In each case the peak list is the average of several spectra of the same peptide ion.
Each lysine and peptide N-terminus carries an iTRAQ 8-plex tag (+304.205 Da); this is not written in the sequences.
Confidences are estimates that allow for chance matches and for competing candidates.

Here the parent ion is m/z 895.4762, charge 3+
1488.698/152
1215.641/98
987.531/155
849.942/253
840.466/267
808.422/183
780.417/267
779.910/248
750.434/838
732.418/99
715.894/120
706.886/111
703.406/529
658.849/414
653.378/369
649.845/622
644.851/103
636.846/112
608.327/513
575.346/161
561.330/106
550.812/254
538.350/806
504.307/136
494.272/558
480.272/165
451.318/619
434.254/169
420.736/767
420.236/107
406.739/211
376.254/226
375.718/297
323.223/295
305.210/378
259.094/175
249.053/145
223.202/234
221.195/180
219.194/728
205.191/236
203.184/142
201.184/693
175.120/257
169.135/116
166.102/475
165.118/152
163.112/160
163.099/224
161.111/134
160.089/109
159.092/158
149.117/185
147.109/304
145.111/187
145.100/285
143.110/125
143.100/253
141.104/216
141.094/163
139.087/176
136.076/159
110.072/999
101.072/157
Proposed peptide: AQAQHFIDTLEGTAFPN(+0.98)SK
Estimated confidence: very high, 99%
PTMs: deamidation on N17
Molecular formula: C106[13C]14H186N30[15N]2O37
Monoisotopic mass: 2683.4067 Da
Explained intensity: 57%
Cleavages seen: 15 of 18
Stretches of unproven order: L10-E11, T13-F15
Ion assignments: 101.072 [imm. Q], 110.072 [imm. H], 305.210 [intact tag], 375.718 [y4 2+], 376.254 [b1], 420.736 [b5 2+], 451.318 [y1], 494.272 [b6 2+], 504.307 [b2], 538.350 [y2], 550.812 [b7 2+], 575.346 [b3], 608.327 [b8 2+], 649.845 [b9-H2O 2+], 653.378 [y3], 658.849 [b9 2+], 703.406 [b4], 706.886 [b10-NH3 2+], 732.418 [y4-H2O], 750.434 [y4], 779.910 [b11 2+], 780.417 [b11 2+ isotope], 808.422 [b12 2+], 840.466 [b5], 849.942 [b13-H2O 2+], 987.531 [b6], 1215.641 [b8]

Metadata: Source species: Escherichia coli. Frag. method: HCD.